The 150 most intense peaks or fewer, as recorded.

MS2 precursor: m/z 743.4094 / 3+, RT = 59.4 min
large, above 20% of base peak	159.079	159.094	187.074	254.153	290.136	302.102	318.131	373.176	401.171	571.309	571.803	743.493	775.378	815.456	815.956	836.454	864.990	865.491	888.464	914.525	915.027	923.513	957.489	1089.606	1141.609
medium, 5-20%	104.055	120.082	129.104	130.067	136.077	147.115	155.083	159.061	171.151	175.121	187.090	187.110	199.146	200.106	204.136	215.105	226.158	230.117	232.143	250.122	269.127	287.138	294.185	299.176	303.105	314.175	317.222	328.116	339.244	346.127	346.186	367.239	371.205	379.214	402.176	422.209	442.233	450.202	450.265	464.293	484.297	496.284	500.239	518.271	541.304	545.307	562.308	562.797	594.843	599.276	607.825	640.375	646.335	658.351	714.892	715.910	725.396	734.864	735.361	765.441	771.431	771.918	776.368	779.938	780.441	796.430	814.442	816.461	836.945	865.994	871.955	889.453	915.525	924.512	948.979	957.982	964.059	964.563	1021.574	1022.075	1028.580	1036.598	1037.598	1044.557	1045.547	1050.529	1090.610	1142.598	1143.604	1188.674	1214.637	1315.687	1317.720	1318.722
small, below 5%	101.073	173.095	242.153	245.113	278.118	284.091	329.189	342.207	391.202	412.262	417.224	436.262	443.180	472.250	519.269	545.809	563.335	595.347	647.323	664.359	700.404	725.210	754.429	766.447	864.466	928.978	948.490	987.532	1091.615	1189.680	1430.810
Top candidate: DADVVVAQLEVPKEAVEAAFK
P(correct): 0.99
PTMs: none | Chemical formula: C100H162N24O33 | Monoisotopic mass: 2227.1736 Da | Error: +14.7 ppm | Matched intensity: 39% | Cleavages seen: 13 of 20 | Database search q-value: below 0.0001 | Order not shown by the fragments: D1-A2, P12-E17
Annotated peaks: 147.115 = y1, 294.185 = y2, 436.262 = y4, 1089.606 = y10, 545.307 = y10^2, 1188.674 = y11, 594.843 = y11^2, 1317.720 = y12, 1430.810 = y13, 715.910 = y13^2, 779.938 = y14^2, 815.456 = y15^2, 864.990 = y16^2, 914.525 = y17^2, 964.059 = y18^2, 1021.574 = y19^2, 187.074 = b2, 302.102 = b3, 401.171 = b4, 500.239 = b5, 129.104 = y1-H2O, 771.431 = y14-NH3^2, 284.091 = b3-H2O, 888.464 = b17-NH3^2, 159.079 = a2, 373.176 = a4, 472.250 = a5, 299.176 = internal VAQ, 314.175 = internal DVV, 342.207 = internal LEV, 412.262 = internal VAQL, 442.233 = internal AQLE, 101.073 = Imm-Q, 120.082 = Imm-F, 303.105 = b3 M+1, 402.176 = b4 M+1, 545.809 = y10^2 M+1, 595.347 = y11^2 M+1, 780.441 = y14^2 M+1, 815.956 = y15^2 M+1, 816.461 = y15^2 M+2, 865.491 = y16^2 M+1, 865.994 = y16^2 M+2, 915.027 = y17^2 M+1, 915.525 = y17^2 M+2, 964.563 = y18^2 M+1, 1022.075 = y19^2 M+1, 1090.610 = y10 M+1, 1091.615 = y10 M+2, 1189.680 = y11 M+1, 1318.722 = y12 M+1
Likely interfering peptide: MWGNAENLTADTLNHLAGFR [z=3] - 175.121 = y1, 318.131 = b2, 379.214 = y3, 563.335 = y5, 814.442 = y7, 1028.580 = y9, 1143.604 = y10, 1214.637 = y11, 1315.687 = y12

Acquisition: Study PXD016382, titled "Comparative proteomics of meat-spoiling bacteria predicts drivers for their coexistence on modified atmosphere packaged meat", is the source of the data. Recorded for this sample: material: bacterial cells; medium: meat simulation medium; time: exponential growth phase. The sample was digested using trypsin. Tandem mass spectra were obtained on Q Exactive HF-X by means of HCD fragmentation.